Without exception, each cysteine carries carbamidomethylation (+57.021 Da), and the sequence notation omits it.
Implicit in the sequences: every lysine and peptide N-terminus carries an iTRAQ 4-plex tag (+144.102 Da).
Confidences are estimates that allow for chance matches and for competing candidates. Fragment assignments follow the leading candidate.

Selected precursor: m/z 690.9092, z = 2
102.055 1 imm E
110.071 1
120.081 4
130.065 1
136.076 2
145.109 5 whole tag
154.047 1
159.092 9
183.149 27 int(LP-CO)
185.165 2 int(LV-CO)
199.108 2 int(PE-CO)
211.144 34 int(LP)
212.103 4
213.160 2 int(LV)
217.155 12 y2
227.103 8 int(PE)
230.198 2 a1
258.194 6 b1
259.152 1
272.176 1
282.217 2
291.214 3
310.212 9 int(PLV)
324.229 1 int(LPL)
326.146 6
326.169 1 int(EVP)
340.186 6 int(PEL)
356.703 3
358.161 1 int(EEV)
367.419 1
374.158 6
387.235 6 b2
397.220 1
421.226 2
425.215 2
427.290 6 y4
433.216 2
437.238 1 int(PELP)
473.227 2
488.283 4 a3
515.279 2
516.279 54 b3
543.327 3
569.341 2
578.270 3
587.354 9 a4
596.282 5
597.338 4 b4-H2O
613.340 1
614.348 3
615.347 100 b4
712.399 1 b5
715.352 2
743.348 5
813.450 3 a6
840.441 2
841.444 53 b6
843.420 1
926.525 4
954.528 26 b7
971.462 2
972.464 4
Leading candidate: IEEVPELPLVV - secure
Modifications: only the fixed ones | Calculated monoisotopic mass: 1379.8034 Da | Error: +0.3 ppm | Source protein: Large ribosomal subunit protein uL4 (Rpl4, Q9D8E6) | Residues: 144-154 | Precursor neutral mass: 1379.804 Da | Cleavage: one end was not made by the enzyme | Order taken from the database: P8-L9

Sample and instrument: Sample: Mus musculus. Pooled sperm proteins reduced with DTT, alkylated with iodoacetamide, trypsin digested overnight, iTRAQ labelled; analysed on a Q Exactive. Recorded for this sample: material: sperm; itraq mix: Cmtm4 knockout and wild type. Digested with trypsin. Instrument: Q Exactive.